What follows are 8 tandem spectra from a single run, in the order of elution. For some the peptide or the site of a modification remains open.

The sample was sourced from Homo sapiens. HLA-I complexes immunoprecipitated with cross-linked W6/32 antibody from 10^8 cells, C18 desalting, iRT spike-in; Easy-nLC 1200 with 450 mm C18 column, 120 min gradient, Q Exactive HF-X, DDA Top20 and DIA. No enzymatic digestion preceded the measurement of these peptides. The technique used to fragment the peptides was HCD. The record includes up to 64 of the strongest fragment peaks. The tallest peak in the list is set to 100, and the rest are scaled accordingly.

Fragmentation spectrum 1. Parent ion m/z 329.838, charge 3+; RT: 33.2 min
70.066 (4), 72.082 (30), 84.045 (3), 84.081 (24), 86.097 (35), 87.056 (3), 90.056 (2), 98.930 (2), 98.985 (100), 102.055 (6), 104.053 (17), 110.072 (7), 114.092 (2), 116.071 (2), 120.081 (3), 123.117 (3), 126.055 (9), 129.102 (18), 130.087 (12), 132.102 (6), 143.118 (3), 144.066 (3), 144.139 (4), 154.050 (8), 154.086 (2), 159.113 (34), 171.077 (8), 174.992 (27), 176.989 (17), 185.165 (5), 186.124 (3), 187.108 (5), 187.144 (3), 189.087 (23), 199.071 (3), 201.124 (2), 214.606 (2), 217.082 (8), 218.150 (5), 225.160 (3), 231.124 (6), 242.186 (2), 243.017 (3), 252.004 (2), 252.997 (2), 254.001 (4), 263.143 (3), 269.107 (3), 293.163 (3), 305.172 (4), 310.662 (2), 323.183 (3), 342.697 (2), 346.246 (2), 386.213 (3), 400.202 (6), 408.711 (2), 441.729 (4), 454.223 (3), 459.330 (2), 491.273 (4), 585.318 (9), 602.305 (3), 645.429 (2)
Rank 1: SESVGKHML (high)
Molecular formula: C41H70N12O14S
Calculated mass: 986.4855 Da
Explained intensity: 37%
Matched peaks: 132.102: y1, 263.143: y2, 400.202: y3, 585.318: y5, 293.163: y5^2+, 342.697: y6^2+, 386.213: y7^2+, 217.082: b2, 114.092: y1-18, 441.729: y8-18^2+, 199.071: b2-18, 189.087: a2, 323.183: internal GKH, 454.223: internal GKHM, 72.082: imm. V, 84.045: imm. E-18, 84.081: imm. K-17, 86.097: imm. L/I, 102.055: imm. E, 104.053: imm. M, 110.072: imm. H

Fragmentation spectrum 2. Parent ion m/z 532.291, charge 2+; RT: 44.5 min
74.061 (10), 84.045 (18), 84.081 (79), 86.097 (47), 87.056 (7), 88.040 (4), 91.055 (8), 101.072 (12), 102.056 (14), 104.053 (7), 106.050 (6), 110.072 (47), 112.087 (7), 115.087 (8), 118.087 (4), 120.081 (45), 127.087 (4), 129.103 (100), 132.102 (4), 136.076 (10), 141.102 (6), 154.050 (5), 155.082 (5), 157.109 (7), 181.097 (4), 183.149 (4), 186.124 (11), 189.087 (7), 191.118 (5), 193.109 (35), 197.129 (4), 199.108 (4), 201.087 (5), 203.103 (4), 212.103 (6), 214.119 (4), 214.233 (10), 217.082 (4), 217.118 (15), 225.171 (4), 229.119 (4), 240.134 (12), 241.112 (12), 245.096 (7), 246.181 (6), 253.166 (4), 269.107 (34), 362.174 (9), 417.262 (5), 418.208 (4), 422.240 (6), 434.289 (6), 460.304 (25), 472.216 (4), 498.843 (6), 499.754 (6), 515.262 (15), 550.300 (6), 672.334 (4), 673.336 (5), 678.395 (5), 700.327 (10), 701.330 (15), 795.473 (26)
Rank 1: HMPPNLQKV (medium)
Matched peaks: 118.087: y1, 246.181: y2, 795.473: y7, 269.107: b2, 672.334: b6-18, 241.112: a2, 422.240: internal PPNL, 550.300: internal PPNLQ, 678.395: internal PPNLQK, 84.045: imm. Q-17, 84.081: imm. K-17, 86.097: imm. L/I, 87.056: imm. N, 101.072: imm. Q, 104.053: imm. M, 110.072: imm. H

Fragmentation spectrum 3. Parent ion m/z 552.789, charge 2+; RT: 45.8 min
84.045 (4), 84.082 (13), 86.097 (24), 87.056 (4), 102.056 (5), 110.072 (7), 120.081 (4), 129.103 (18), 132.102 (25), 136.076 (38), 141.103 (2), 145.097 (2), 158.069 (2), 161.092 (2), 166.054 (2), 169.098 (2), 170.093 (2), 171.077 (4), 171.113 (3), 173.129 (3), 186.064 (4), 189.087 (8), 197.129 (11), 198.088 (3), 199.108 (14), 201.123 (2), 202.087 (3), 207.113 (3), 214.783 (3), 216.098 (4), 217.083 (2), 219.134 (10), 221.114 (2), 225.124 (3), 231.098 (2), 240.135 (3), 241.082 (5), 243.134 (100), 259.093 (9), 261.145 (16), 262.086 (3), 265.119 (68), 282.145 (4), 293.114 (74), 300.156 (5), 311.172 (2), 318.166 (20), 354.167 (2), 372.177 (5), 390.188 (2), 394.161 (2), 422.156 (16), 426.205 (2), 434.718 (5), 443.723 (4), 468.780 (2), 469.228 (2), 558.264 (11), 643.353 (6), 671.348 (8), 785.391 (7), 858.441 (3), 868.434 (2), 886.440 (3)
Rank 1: RETGNINTSL (high)
Molecular formula: C44H77N15O18
Calculated mass: 1103.5571 Da
Explained intensity: 20%
Matched peaks: 132.102: y1, 219.134: y2, 558.264: b5, 671.348: b6, 785.391: b7, 886.440: b8, 443.723: b8^2+, 201.123: y2-18, 868.434: b8-18, 434.718: b8-18^2+, 643.353: a6, 858.441: a8, 84.045: imm. E-18, 86.097: imm. L/I, 87.056: imm. N, 102.056: imm. E

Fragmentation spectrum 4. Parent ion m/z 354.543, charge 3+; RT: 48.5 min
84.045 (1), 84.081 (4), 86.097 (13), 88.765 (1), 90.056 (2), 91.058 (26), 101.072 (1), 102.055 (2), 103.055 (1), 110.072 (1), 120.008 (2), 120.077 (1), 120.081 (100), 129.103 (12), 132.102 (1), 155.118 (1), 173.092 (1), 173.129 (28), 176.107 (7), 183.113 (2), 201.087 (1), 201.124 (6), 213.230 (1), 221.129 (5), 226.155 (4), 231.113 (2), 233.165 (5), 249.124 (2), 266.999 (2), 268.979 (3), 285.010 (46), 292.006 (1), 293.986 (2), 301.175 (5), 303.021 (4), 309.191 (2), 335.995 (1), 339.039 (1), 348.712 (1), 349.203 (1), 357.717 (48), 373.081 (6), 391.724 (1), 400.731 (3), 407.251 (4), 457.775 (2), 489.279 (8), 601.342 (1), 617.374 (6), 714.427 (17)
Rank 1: FTVPKNRSL (high)
Molecular formula: C48H80N14O13
Calculated mass: 1060.6029 Da
Explained intensity: 56%
Matched peaks: 132.102: y1, 489.279: y4, 617.374: y5, 309.191: y5^2+, 714.427: y6, 357.717: y6^2+, 407.251: y7^2+, 457.775: y8^2+, 249.124: b2, 201.124: y2-18, 348.712: y6-18^2+, 349.203: y6-17^2+, 231.113: b2-18, 221.129: a2, 226.155: internal PK, 84.081: imm. K-17, 86.097: imm. L/I, 120.081: imm. F

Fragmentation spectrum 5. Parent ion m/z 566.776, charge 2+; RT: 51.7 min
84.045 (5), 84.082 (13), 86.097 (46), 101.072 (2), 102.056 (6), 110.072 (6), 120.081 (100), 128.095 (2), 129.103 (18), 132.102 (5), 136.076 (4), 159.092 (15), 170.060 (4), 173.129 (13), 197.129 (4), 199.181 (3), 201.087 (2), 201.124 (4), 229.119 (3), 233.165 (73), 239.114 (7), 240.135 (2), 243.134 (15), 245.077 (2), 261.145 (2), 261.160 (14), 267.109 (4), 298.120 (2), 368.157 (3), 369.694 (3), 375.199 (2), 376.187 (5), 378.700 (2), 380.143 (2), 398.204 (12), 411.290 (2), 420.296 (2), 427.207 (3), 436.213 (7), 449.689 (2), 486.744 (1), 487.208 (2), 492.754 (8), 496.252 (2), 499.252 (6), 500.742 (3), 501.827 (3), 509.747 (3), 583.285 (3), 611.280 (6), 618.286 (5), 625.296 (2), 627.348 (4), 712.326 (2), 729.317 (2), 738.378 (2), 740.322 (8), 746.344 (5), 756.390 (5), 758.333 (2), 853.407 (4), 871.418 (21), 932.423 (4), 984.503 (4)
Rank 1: SLWQNEERA (high)
Molecular formula: C48H73N15O17
Calculated mass: 1131.5309 Da
Explained intensity: 21%
Matched peaks: 375.199: y3, 618.286: y5, 746.344: y6, 932.423: y7, 201.124: b2, 729.317: y6-17, 173.129: a2, 84.045: imm. E-18, 86.097: imm. L/I, 101.072: imm. Q, 102.056: imm. E, 159.092: imm. W
Probable second peptide in the scan: FLDEKTHEL, charge 2, m/z 566.29; its peaks: 132.102: y1, 261.145: y2, 261.160: b2, 376.187: b3, 398.204: y3, 499.252: y4, 627.348: y5, 756.390: y6, 871.418: y7, 984.503: y8

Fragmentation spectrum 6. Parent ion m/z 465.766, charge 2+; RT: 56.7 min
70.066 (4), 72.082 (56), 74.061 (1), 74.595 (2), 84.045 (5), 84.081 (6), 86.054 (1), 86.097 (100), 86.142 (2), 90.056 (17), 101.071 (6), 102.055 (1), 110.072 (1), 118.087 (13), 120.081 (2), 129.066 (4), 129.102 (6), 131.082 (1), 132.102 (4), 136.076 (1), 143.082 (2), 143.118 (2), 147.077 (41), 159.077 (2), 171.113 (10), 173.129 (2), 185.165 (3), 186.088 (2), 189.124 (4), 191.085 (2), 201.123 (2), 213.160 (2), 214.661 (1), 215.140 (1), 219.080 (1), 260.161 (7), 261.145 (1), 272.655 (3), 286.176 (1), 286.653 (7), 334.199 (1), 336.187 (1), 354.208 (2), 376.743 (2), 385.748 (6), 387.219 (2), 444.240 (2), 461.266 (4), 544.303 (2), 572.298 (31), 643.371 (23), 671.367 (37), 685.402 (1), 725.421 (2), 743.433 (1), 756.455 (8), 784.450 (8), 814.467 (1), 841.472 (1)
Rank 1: RMVGQVLGA (high)
Molecular formula: C39H71N13O11S
Calculated mass: 929.5117 Da
Explained intensity: 81%
Matched peaks: 90.056: y1, 147.077: y2, 260.161: y3, 643.371: y7, 387.219: b3, 444.240: b4, 572.298: b5, 286.653: b5^2+, 671.367: b6, 336.187: b6^2+, 784.450: b7, 841.472: b8, 129.066: y2-18, 544.303: a5, 756.455: a7, 143.118: internal LG-28, 171.113: internal LG, 185.165: internal VL-28, 186.088: internal GQ, 213.160: internal VL, 72.082: imm. V, 84.045: imm. Q-17, 86.097: imm. L/I, 101.071: imm. Q

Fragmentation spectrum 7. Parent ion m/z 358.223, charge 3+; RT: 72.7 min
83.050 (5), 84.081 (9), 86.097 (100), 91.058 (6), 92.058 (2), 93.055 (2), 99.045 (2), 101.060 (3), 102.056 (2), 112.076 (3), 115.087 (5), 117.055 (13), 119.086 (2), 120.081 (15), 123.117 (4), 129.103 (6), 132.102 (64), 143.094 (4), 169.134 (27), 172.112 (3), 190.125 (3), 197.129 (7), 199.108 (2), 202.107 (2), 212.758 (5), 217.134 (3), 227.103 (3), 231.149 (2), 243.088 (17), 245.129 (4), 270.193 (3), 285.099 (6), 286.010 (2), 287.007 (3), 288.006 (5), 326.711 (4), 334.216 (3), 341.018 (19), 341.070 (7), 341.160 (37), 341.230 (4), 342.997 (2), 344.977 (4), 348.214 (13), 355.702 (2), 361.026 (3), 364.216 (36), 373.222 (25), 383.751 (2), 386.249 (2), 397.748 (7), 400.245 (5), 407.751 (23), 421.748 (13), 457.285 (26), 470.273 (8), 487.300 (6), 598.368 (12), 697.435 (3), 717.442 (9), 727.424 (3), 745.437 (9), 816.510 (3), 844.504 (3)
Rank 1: RLAEKFPVI (high)
Molecular formula: C51H85N13O12
Calculated mass: 1071.6441 Da
Explained intensity: 59%
Matched peaks: 132.102: y1, 270.193: b2, 341.230: b3, 470.273: b4, 598.368: b5, 745.437: b6, 373.222: b6^2+, 421.748: b7^2+, 457.285: y4-18, 727.424: b6-18, 364.216: b6-18^2+, 717.442: a6, 169.134: internal PV-28, 197.129: internal PV, 217.134: internal FP-28, 245.129: internal FP, 84.081: imm. K-17, 86.097: imm. L/I, 102.056: imm. E, 120.081: imm. F

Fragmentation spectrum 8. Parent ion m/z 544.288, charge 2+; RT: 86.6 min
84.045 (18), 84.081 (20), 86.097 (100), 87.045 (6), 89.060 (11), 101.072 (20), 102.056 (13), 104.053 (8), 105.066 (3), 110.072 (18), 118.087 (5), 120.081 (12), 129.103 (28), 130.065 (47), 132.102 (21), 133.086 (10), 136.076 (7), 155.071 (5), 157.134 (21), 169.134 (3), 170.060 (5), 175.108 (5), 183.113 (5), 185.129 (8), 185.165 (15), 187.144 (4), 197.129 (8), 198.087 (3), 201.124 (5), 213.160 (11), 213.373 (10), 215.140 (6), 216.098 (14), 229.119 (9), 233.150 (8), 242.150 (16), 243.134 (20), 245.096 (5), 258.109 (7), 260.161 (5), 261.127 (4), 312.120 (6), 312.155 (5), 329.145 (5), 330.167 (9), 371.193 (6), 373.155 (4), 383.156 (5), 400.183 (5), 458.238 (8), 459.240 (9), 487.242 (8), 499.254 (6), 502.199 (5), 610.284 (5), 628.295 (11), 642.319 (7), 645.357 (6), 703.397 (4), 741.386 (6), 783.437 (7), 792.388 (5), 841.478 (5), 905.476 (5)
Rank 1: QEAAVELSQL (high)
Molecular formula: C46H78N12O18
Calculated mass: 1086.5557 Da
Explained intensity: 41%
Matched peaks: 132.102: y1, 260.161: y2, 258.109: b2, 329.145: b3, 400.183: b4, 499.254: b5, 628.295: b6, 741.386: b7, 242.150: y2-18, 243.134: y2-17, 330.167: y3-17, 312.120: b3-17, 383.156: b4-17, 610.284: b6-18, 101.072: a1, 371.193: internal EAAV, 84.045: imm. E-18, 86.097: imm. L/I, 102.056: imm. E